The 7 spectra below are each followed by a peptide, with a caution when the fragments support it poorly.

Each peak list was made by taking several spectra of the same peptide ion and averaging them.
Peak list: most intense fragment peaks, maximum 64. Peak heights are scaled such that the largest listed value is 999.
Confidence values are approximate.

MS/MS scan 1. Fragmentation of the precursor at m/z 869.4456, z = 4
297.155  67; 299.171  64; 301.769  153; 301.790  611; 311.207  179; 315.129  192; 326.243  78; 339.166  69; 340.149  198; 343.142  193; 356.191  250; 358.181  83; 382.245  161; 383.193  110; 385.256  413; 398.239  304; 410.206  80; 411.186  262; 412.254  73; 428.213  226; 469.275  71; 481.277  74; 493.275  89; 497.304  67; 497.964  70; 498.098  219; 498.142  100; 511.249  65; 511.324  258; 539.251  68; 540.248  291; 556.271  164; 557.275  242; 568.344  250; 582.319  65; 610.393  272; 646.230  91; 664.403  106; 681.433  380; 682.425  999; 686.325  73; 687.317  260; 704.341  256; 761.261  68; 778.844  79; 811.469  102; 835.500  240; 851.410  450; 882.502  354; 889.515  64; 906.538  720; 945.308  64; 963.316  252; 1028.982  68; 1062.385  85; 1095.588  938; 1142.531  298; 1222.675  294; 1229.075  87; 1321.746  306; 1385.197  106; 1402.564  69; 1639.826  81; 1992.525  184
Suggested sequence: ILVNAVAPGAIATPMNGMDDSDVKPDAEPSIPLR
How sure: strong, 90%
Runners-up: -
Labelled peaks:
297.155  67 (int(APGA)); 299.171  64 (?); 301.769  153 (?); 301.790  611 (?); 311.207  179 (?); 315.129  192 (?); 326.243  78 (b3+); 339.166  69 (?); 340.149  198 (?); 343.142  193 (int(PMN)); 356.191  250 (int(NAVA)); 358.181  83 (?); 382.245  161 (?); 383.193  110 (?); 385.256  413 (y3+); 398.239  304 (int(LVNA)); 410.206  80 (?); 411.186  262 (?); 412.254  73 (?); 428.213  226 (?); 469.275  71 (?); 481.277  74 (?); 493.275  89 (?); 497.304  67 (?); 497.964  70 (?); 498.098  219 (?); 498.142  100 (?); 511.249  65 (?); 511.324  258 (b5+); 539.251  68 (?); 540.248  291 (?); 556.271  164 (?); 557.275  242 (?); 568.344  250 (y5-NH3+); 582.319  65 (?); 610.393  272 (b6+); 646.230  91 (int(PMNGMD)); 664.403  106 (b7-NH3+); 681.433  380 (b7+); 682.425  999 (y6+); 686.325  73 (?); 687.317  260 (?); 704.341  256 (?); 761.261  68 (?); 778.844  79 (?); 811.469  102 (y7+); 835.500  240 (b9+); 851.410  450 (?); 882.502  354 (y8+); 889.515  64 (b10-NH3+); 906.538  720 (b10+); 945.308  64 (?); 963.316  252 (?); 1028.982  68 (?); 1062.385  85 (?); 1095.588  938 (?); 1142.531  298 (y21++); 1222.675  294 (y11+); 1229.075  87 (?); 1321.746  306 (y12+); 1385.197  106 (?); 1402.564  69 (?); 1639.826  81 (?); 1992.525  184 (?)

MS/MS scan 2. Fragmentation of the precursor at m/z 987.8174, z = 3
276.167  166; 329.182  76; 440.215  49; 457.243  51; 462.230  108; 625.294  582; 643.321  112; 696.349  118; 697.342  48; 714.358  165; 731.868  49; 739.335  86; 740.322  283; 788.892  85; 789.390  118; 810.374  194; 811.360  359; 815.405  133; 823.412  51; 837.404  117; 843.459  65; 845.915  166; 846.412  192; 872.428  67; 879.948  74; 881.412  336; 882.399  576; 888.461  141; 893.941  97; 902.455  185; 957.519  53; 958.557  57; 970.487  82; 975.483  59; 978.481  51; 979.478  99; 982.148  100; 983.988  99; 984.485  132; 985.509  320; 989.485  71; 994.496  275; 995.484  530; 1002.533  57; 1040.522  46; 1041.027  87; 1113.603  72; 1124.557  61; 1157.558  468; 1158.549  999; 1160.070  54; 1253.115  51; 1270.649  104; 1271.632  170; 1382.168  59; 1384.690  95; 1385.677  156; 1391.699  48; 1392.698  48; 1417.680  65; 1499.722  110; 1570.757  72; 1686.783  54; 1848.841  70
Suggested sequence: KAEQWATGLKYDANNIYLAAN(+0.98)YGETR
How sure: very strong, 99%
Runners-up: -
Labelled peaks:
276.167  166 (y2+); 329.182  76 (b3+); 440.215  49 (b4-NH3+); 457.243  51 (b4+); 462.230  108 (y4+); 625.294  582 (y5+); 643.321  112 (b5+); 696.349  118 (b12++); 697.342  48 (?); 714.358  165 (b6+); 731.868  49 (b13++); 739.335  86 (?); 740.322  283 (y6+); 788.892  85 (b14++); 789.390  118 (b14++ isotope); 810.374  194 (?); 811.360  359 (y7+); 815.405  133 (b7+); 823.412  51 (?); 837.404  117 (b15-NH3++); 843.459  65 (?); 845.915  166 (b15++); 846.412  192 (b15++ isotope); 872.428  67 (b8+); 879.948  74 (?); 881.412  336 (?); 882.399  576 (y8+); 888.461  141 (?); 893.941  97 (b16-NH3++); 902.455  185 (b16++); 957.519  53 (a9+); 958.557  57 (?); 970.487  82 (?); 975.483  59 (b17-NH3++); 978.481  51 (?); 979.478  99 (?); 982.148  100 (p-NH3+++); 983.988  99 (b17++); 984.485  132 (b17++ isotope); 985.509  320 (b9+); 989.485  71 (?); 994.496  275 (?); 995.484  530 (y9+); 1002.533  57 (?); 1040.522  46 (b18++); 1041.027  87 (b18++ isotope); 1113.603  72 (b10+); 1124.557  61 (y20++); 1157.558  468 (?); 1158.549  999 (y10+); 1160.070  54 (y21++); 1253.115  51 (y22++); 1270.649  104 (?); 1271.632  170 (y11+); 1382.168  59 (?); 1384.690  95 (?); 1385.677  156 (y12+); 1391.699  48 (b12+); 1392.698  48 (b12+ isotope); 1417.680  65 (?); 1499.722  110 (y13+); 1570.757  72 (y14+); 1686.783  54 (?); 1848.841  70 (y16+)

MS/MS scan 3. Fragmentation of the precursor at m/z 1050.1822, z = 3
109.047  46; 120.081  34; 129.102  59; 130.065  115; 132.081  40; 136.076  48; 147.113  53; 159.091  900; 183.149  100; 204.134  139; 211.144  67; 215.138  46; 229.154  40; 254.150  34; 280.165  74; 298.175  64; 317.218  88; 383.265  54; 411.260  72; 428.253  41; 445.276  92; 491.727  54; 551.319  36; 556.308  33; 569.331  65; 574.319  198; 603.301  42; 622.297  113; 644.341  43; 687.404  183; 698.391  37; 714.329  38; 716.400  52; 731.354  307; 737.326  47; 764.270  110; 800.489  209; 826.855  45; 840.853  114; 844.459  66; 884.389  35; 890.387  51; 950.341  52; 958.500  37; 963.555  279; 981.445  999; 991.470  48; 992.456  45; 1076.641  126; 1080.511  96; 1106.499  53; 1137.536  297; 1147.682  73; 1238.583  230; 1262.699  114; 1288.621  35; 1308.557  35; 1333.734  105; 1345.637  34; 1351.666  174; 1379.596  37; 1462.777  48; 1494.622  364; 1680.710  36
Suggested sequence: ISPIGTFQNTDNGPN(+0.98)EEADALYLIEQLGK
How sure: moderate, 75%
Runners-up: ISPIGTFQNTDN(+0.98)GPNEEADALYLIEQLGK - very weak, 25%
Positional isomers that this scan does not fully resolve.
Labelled peaks for the leading candidate:
109.047  46 (?); 120.081  34 (immonium F); 129.102  59 (y1-H2O+); 130.065  115 (?); 132.081  40 (?); 136.076  48 (immonium Y); 147.113  53 (y1+); 159.091  900 (?); 183.149  100 (?); 204.134  139 (y2+); 211.144  67 (?); 215.138  46 (?); 229.154  40 (?); 254.150  34 (?); 280.165  74 (b3-H2O+); 298.175  64 (b3+); 317.218  88 (y3+); 383.265  54 (a4+); 411.260  72 (b4+); 428.253  41 (y4-NH3+); 445.276  92 (y4+); 491.727  54 (?); 551.319  36 (b6-H2O+); 556.308  33 (y5-H2O+); 569.331  65 (b6+); 574.319  198 (y5+); 603.301  42 (?); 622.297  113 (?); 644.341  43 (int(PIGTFQ)); 687.404  183 (y6+); 698.391  37 (b7-H2O+); 714.329  38 (?); 716.400  52 (b7+); 731.354  307 (?); 737.326  47 (?); 764.270  110 (?); 800.489  209 (y7+); 826.855  45 (?); 840.853  114 (?); 844.459  66 (b8+); 884.389  35 (?); 890.387  51 (?); 950.341  52 (?); 958.500  37 (b9+); 963.555  279 (y8+); 981.445  999 (?); 991.470  48 (?); 992.456  45 (?); 1076.641  126 (y9+); 1080.511  96 (?); 1106.499  53 (?); 1137.536  297 (?); 1147.682  73 (y10+); 1238.583  230 (?); 1262.699  114 (y11+); 1288.621  35 (b12+); 1308.557  35 (?); 1333.734  105 (y12+); 1345.637  34 (b13+); 1351.666  174 (?); 1379.596  37 (?); 1462.777  48 (y13+); 1494.622  364 (?); 1680.710  36 (?)

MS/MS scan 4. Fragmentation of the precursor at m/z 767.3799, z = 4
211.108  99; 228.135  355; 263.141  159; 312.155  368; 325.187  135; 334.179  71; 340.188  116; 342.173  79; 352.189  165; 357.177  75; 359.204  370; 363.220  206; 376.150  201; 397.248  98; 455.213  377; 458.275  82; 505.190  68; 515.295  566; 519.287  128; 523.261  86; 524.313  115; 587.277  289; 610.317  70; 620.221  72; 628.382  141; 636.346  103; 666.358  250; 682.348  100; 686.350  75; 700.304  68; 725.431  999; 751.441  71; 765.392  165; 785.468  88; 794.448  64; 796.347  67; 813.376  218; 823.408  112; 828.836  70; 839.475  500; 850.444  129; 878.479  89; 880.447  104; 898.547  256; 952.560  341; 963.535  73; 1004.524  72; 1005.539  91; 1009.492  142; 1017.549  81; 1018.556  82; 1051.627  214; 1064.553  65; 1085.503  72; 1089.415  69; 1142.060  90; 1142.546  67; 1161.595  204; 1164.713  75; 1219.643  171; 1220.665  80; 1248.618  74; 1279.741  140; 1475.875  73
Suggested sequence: IN(+0.98)PIEDMPYDEN(+0.98)GTPVDIVLNPLGVPSR
How sure: strong, 90%
Runners-up: -
Labelled peaks:
211.108  99 (b2-H2O+); 228.135  355 (?); 263.141  159 (?); 312.155  368 (int(PVD)); 325.187  135 (int(LNP)); 334.179  71 (?); 340.188  116 (int(PIE)); 342.173  79 (?); 352.189  165 (?); 357.177  75 (?); 359.204  370 (y3+); 363.220  206 (y7++); 376.150  201 (int(PYD)); 397.248  98 (?); 455.213  377 (int(N(+0.98)PIE)); 458.275  82 (y4+); 505.190  68 (int(PYDE)); 515.295  566 (y5+); 519.287  128 (?); 523.261  86 (?); 524.313  115 (int(PVDIV)); 587.277  289 (?); 610.317  70 (?); 620.221  72 (int(PYDEN(+0.98))); 628.382  141 (y6+); 636.346  103 (?); 666.358  250 (?); 682.348  100 (?); 686.350  75 (?); 700.304  68 (?); 725.431  999 (y7+); 751.441  71 (?); 765.392  165 (?); 785.468  88 (?); 794.448  64 (?); 796.347  67 (?); 813.376  218 (?); 823.408  112 (?); 828.836  70 (?); 839.475  500 (y8+); 850.444  129 (?); 878.479  89 (?); 880.447  104 (?); 898.547  256 (?); 952.560  341 (y9+); 963.535  73 (?); 1004.524  72 (?); 1005.539  91 (?); 1009.492  142 (?); 1017.549  81 (?); 1018.556  82 (?); 1051.627  214 (y10+); 1064.553  65 (?); 1085.503  72 (?); 1089.415  69 (?); 1142.060  90 (?); 1142.546  67 (?); 1161.595  204 (?); 1164.713  75 (y11+); 1219.643  171 (?); 1220.665  80 (?); 1248.618  74 (?); 1279.741  140 (y12+); 1475.875  73 (?)

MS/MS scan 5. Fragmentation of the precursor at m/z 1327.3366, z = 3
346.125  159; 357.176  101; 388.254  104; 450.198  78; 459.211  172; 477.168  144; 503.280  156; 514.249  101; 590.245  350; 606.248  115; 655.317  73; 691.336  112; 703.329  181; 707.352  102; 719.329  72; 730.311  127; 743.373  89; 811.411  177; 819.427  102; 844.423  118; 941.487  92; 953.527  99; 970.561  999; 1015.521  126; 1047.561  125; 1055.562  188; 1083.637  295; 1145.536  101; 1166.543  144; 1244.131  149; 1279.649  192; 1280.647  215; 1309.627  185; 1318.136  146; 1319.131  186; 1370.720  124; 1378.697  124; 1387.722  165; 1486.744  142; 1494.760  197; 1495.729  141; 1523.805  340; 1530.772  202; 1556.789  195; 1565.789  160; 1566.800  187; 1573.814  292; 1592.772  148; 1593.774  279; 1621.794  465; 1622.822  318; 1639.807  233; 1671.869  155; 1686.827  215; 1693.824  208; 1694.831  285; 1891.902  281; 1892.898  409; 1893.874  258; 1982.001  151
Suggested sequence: ITDEMLMSASETLAQYSPLVLNGEGM(+15.99)VLPELKDIQK
How sure: weak, 55%
Runners-up: ITDEM(+15.99)LMSASETLAQYSPLVLNGEGMVLPELKDIQK - very weak, 20%; ITDEMLM(+15.99)SASETLAQYSPLVLNGEGMVLPELKDIQK - very weak, 15%
Positional isomers that this scan does not fully resolve.
Labelled peaks for the leading candidate:
346.125  159 (int(TDE)); 357.176  101 (int(DIQ)); 388.254  104 (y3+); 450.198  78 (int(AQYS)); 459.211  172 (b4+); 477.168  144 (int(TDEM)); 503.280  156 (y4+); 514.249  101 (?); 590.245  350 (b5+); 606.248  115 (?); 655.317  73 (?); 691.336  112 (?); 703.329  181 (b6+); 707.352  102 (?); 719.329  72 (?); 730.311  127 (?); 743.373  89 (?); 811.411  177 (?); 819.427  102 (?); 844.423  118 (?); 941.487  92 (y17-NH3++); 953.527  99 (y8-NH3+); 970.561  999 (y8+); 1015.521  126 (?); 1047.561  125 (?); 1055.562  188 (?); 1083.637  295 (y9+); 1145.536  101 (?); 1166.543  144 (?); 1244.131  149 (y22++); 1279.649  192 (y23++); 1280.647  215 (?); 1309.627  185 (?); 1318.136  146 (?); 1319.131  186 (?); 1370.720  124 (?); 1378.697  124 (?); 1387.722  165 (?); 1486.744  142 (?); 1494.760  197 (y27++); 1495.729  141 (?); 1523.805  340 (?); 1530.772  202 (?); 1556.789  195 (?); 1565.789  160 (?); 1566.800  187 (?); 1573.814  292 (y29++); 1592.772  148 (?); 1593.774  279 (?); 1621.794  465 (b15+); 1622.822  318 (b15+ isotope); 1639.807  233 (?); 1671.869  155 (?); 1686.827  215 (y15+); 1693.824  208 (?); 1694.831  285 (?); 1891.902  281 (?); 1892.898  409 (?); 1893.874  258 (?); 1982.001  151 (?)

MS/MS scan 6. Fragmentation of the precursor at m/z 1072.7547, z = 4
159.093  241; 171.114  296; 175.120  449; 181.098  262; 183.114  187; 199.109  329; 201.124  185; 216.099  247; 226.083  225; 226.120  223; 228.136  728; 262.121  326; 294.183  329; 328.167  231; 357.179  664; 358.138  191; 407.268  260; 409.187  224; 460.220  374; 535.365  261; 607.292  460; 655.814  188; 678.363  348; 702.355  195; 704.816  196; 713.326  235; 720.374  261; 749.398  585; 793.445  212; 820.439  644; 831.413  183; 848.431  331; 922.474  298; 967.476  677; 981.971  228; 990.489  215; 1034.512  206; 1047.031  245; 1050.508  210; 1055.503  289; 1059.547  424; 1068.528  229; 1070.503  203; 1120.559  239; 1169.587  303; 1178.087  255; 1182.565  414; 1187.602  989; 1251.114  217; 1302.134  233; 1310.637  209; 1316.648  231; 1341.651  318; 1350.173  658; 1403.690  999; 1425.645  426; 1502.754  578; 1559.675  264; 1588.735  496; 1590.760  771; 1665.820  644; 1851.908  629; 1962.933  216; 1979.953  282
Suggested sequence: INELAHAAM(+15.99)TNQDYPTFN(+0.98)FLQWYVSEQHEEEKLFK
How sure: very strong, 99%
Runners-up: -
Labelled peaks:
159.093  241 (immonium W); 171.114  296 (int(PT-CO)); 175.120  449 (?); 181.098  262 (int(PT-H2O)); 183.114  187 (?); 199.109  329 (int(PT)); 201.124  185 (?); 216.099  247 (int(TN)); 226.083  225 (?); 226.120  223 (?); 228.136  728 (b2+); 262.121  326 (?); 294.183  329 (y2+); 328.167  231 (?); 357.179  664 (b3+); 358.138  191 (int(NQD)); 407.268  260 (y3+); 409.187  224 (?); 460.220  374 (?); 535.365  261 (y4+); 607.292  460 (?); 655.814  188 (b12++); 678.363  348 (b6+); 702.355  195 (y11++); 704.816  196 (b13-NH3++); 713.326  235 (b13++); 720.374  261 (?); 749.398  585 (b7+); 793.445  212 (y6+); 820.439  644 (b8+); 831.413  183 (?); 848.431  331 (?); 922.474  298 (?); 967.476  677 (b9+); 981.971  228 (y15-NH3++); 990.489  215 (y15++); 1034.512  206 (?); 1047.031  245 (y16++); 1050.508  210 (b10-H2O+); 1055.503  289 (?); 1059.547  424 (y8+); 1068.528  229 (b10+); 1070.503  203 (?); 1120.559  239 (y17++); 1169.587  303 (y9-H2O+); 1178.087  255 (y18++); 1182.565  414 (b11+); 1187.602  989 (y9+); 1251.114  217 (?); 1302.134  233 (y20++); 1310.637  209 (b12+); 1316.648  231 (y10+); 1341.651  318 (y21-H2O++); 1350.173  658 (?); 1403.690  999 (y11+); 1425.645  426 (b13+); 1502.754  578 (y12+); 1559.675  264 (?); 1588.735  496 (b14+); 1590.760  771 (?); 1665.820  644 (y13+); 1851.908  629 (y14+); 1962.933  216 (y15-NH3+); 1979.953  282 (y15+)

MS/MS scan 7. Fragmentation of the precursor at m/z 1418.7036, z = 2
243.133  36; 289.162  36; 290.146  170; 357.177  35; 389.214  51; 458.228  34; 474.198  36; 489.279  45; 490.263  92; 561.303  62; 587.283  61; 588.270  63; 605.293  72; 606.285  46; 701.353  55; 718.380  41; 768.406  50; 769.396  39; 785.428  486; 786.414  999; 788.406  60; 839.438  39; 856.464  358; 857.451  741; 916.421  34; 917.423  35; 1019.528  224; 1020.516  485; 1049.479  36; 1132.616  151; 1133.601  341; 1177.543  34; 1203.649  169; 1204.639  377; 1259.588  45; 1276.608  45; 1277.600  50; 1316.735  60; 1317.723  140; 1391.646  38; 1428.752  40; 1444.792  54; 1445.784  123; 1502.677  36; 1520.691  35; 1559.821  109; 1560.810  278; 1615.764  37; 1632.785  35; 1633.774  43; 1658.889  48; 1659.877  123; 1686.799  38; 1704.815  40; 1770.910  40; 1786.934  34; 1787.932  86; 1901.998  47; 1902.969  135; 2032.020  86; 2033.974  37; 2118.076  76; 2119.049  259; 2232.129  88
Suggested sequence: IENTFLSEDQVDQLALYAPQATVN(+0.98)R
How sure: very strong, 99%
Runners-up: -
Labelled peaks:
243.133  36 (b2+); 289.162  36 (?); 290.146  170 (y2+); 357.177  35 (b3+); 389.214  51 (y3+); 458.228  34 (b4+); 474.198  36 (?); 489.279  45 (?); 490.263  92 (y4+); 561.303  62 (y5+); 587.283  61 (b5-H2O+); 588.270  63 (b5-NH3+); 605.293  72 (b5+); 606.285  46 (?); 701.353  55 (b6-NH3+); 718.380  41 (b6+); 768.406  50 (y7-H2O+); 769.396  39 (y7-H2O+ isotope); 785.428  486 (?); 786.414  999 (y7+); 788.406  60 (?); 839.438  39 (y8-H2O+); 856.464  358 (?); 857.451  741 (y8+); 916.421  34 (?); 917.423  35 (b8-NH3+); 1019.528  224 (?); 1020.516  485 (y9+); 1049.479  36 (b9+); 1132.616  151 (?); 1133.601  341 (y10+); 1177.543  34 (b10+); 1203.649  169 (?); 1204.639  377 (y11+); 1259.588  45 (b11-NH3+); 1276.608  45 (b11+); 1277.600  50 (b11+ isotope); 1316.735  60 (?); 1317.723  140 (y12+); 1391.646  38 (b12+); 1428.752  40 (y13-NH3+); 1444.792  54 (?); 1445.784  123 (y13+); 1502.677  36 (b13-NH3+); 1520.691  35 (?); 1559.821  109 (?); 1560.810  278 (y14+); 1615.764  37 (b14-NH3+); 1632.785  35 (b14+); 1633.774  43 (b14+ isotope); 1658.889  48 (?); 1659.877  123 (y15+); 1686.799  38 (b15-NH3+); 1704.815  40 (?); 1770.910  40 (y16-NH3+); 1786.934  34 (?); 1787.932  86 (y16+); 1901.998  47 (?); 1902.969  135 (y17+); 2032.020  86 (y18+); 2033.974  37 (b18-NH3+); 2118.076  76 (?); 2119.049  259 (y19+); 2232.129  88 (y20+)

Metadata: Organism: Escherichia coli. Fragmented using HCD.